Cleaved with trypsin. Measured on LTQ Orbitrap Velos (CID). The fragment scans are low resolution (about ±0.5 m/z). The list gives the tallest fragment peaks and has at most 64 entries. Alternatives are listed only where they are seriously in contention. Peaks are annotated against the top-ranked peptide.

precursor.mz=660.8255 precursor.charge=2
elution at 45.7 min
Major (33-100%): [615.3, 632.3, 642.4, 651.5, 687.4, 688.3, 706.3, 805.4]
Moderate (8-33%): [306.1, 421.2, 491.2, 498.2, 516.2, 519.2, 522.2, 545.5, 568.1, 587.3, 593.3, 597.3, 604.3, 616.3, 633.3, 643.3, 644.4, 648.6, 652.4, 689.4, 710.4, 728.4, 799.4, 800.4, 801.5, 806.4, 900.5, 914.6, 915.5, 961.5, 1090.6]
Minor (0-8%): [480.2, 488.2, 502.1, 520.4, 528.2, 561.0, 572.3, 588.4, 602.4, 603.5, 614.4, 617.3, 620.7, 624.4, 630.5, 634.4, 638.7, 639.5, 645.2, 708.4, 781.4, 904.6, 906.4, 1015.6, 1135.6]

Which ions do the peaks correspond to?
306.1 -> y2, 421.2 -> y3, 522.2 -> y4, 593.3 -> y5, 706.3 -> y6, 805.4 -> y7, 904.6 -> y8, 961.5 -> y9, 1090.6 -> y10, 516.2 -> b5, 615.3 -> b6, 728.4 -> b7, 799.4 -> b8, 900.5 -> b9, 1015.6 -> b10, 498.2 -> b5-H2O, 597.3 -> b6-H2O, 710.4 -> b7-H2O, 781.4 -> b8-H2O, 488.2 -> a5, 587.3 -> a6, 651.5 -> precursor-H2O²⁺, 616.3 -> b6 M+1, 806.4 -> y7 M+1

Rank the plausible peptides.
TEEGVVLATDMR
Conf.: 0.99

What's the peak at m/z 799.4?
m/z 799.4 is due to b8, that is, the first 8 residues (TEEGVVLA), charge 1+.

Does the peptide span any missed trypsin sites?
None were missed.

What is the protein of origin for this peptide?
Proteasome subunit beta (psmB, D4GYZ1), residues 57 to 68.

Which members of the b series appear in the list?
b5, b6, b7, b8, b9 and b10.